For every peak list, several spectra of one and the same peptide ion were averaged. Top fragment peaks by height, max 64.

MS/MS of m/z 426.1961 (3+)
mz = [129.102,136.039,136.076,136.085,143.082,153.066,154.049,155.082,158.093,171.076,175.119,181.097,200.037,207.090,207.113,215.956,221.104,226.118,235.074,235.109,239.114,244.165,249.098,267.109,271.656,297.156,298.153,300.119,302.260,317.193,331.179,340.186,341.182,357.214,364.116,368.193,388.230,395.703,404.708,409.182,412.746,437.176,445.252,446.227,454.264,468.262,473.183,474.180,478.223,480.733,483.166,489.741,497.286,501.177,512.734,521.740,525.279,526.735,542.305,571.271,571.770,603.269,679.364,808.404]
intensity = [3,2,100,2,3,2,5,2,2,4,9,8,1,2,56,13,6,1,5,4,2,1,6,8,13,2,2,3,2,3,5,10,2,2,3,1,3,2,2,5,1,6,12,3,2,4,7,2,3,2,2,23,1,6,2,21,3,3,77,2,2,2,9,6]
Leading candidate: AYSM[Oxidation]EHPGAAAR, 99%
Molecular formula: C53H81N17O18S; Source protein: Large ribosomal subunit protein uL10 (rplJ, P0A7J3); Position in protein: 83-94
Ions assigned: immonium Y (136.076); int. AA (143.082); int. PG (155.082); y1-NH3 (158.093); y1 (175.119); a2 (207.113); int. PGA (226.118); int. SM[Oxidation] (235.074); b2 (235.109); int. EH-CO (239.114); int. EH-H2O (249.098); int. EH (267.109); y6^2+ (271.656); int. PGAA (297.156); y3 (317.193); y7^2+ (340.186); int. SM[Oxidation]E (364.116); int. PGAAA (368.193); y4 (388.230); y8-H2O^2+ (395.703); y8^2+ (404.708); y5 (445.252); y9-CH4SO^2+ (446.227); y9^2+ (478.223); y10-CH4SO^2+ (489.741); int. SM[Oxidation]EH (501.177); y10-H2O^2+ (512.734); y10^2+ (521.740); y6-NH3 (525.279); y6 (542.305); y11-CH4SO^2+ (571.271); y11-CH4SO^2+ 13C (571.770); y11^2+ (603.269); y7 (679.364); y8 (808.404)

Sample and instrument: Sample: Escherichia coli. Tandem mass spectra were obtained by HCD.